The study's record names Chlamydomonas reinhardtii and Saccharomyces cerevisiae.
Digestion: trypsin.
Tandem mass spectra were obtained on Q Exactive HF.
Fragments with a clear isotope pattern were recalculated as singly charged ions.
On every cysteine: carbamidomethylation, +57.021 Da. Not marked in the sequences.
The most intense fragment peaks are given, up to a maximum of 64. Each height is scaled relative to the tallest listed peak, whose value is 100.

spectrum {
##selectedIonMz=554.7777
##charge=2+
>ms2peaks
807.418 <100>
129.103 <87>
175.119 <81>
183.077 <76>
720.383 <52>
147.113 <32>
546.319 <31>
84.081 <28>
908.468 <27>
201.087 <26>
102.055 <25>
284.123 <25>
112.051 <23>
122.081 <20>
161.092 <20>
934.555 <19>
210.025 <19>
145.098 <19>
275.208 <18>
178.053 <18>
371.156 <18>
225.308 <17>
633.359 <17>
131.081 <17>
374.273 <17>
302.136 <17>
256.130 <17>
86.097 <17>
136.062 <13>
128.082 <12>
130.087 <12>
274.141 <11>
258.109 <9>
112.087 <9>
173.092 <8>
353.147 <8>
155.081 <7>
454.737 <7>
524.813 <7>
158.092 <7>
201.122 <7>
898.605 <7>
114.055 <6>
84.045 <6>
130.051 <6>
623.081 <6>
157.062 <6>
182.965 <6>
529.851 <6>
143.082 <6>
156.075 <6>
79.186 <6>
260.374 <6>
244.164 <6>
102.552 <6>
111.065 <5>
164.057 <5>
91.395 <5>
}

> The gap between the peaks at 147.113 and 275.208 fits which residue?
The peaks are 128.095 apart, matching lysine (K) with residue mass 128.095.

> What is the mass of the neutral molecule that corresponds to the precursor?
The expression (m/z − 1.00728) × 2 evaluates to 1107.541 Da.

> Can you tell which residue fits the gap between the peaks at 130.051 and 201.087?
Peak-to-peak difference 71.036; matches alanine (A), residue mass 71.037.

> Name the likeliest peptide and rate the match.
(+42.01)-SATSSSGDVKK
Posterior probability: 99%
Other candidates: none close

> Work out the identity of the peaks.
K-NH3 immonium 84.081; a1 102.055; y1-H2O 129.103; b1 130.051; y1-NH3 130.087; y1 147.113; a2 173.092; b2-H2O 183.077; b2 201.087; a3 274.141; y2 275.208; b3-H2O 284.123; b3 302.136; b4-H2O 371.156; y3 374.273; y9 2+ 454.737; y5 546.319; y6 633.359; y7 720.383; y8 807.418; y9 908.468

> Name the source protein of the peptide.
Protein BUR2 (BUR2, Q05949, Saccharomyces cerevisiae), residues 2 to 12.

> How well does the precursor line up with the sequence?
Expected m/z 554.7777; deviation +0.1 ppm.

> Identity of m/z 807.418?
m/z 807.418 is identified as y8, representing the last 8 residues (SSSGDVKK), charge 1+.